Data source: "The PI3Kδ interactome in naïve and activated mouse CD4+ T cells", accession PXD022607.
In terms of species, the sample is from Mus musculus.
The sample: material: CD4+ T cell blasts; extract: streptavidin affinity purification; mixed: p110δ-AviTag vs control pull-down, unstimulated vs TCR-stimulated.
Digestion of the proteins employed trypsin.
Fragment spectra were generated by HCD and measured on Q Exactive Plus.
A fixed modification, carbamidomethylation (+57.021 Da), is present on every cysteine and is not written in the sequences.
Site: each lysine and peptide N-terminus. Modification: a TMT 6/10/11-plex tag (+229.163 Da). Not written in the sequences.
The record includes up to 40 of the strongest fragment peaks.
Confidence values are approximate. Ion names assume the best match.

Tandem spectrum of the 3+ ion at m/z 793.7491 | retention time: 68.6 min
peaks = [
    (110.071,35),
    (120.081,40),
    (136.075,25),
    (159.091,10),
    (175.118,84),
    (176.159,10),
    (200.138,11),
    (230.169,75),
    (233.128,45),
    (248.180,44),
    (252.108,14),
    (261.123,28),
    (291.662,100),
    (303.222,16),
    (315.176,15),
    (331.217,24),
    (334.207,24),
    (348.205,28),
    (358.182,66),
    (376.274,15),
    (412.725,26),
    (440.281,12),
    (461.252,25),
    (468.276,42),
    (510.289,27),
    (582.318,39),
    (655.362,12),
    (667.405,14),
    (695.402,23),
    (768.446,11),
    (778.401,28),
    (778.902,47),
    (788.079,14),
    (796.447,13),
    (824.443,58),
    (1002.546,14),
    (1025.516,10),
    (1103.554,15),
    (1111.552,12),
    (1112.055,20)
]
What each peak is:
  110.071 immonium H
  120.081 immonium F
  136.075 immonium Y
  175.118 y(1)
  230.169 whole tag
  233.128 internal PY-28
  252.108 internal HN
  261.123 internal PY
  291.662 b(3)^2
  303.222 a(1)
  331.217 b(1)
  348.205 b(4)^2
  412.725 b(5)^2
  440.281 a(2)
  461.252 b(6)^2
  468.276 b(2)
  510.289 y(8)^2
  582.318 b(3)
  655.362 y(5)-17
  667.405 a(4)
  695.402 b(4)
  768.446 y(6)-17
  778.401 y(12)^2
  778.902 y(12)^2 M+1
  788.079 precursor-17^3
  796.447 a(5)
  824.443 b(5)
  1002.546 y(8)-17
Best match: THNLEPYFESFINNLRR (0.98)
PTMs: only the fixed ones | Elemental formula: C105[13C]4H164N29[15N]O30 | Calculated monoisotopic mass: 2378.2334 Da | Precursor mass error: -3.3 ppm | Matched intensity: 79% | Cleavages seen: 8 of 16 | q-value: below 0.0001 | Protein's organism: Homo sapiens | Observed mass: 2378.225 Da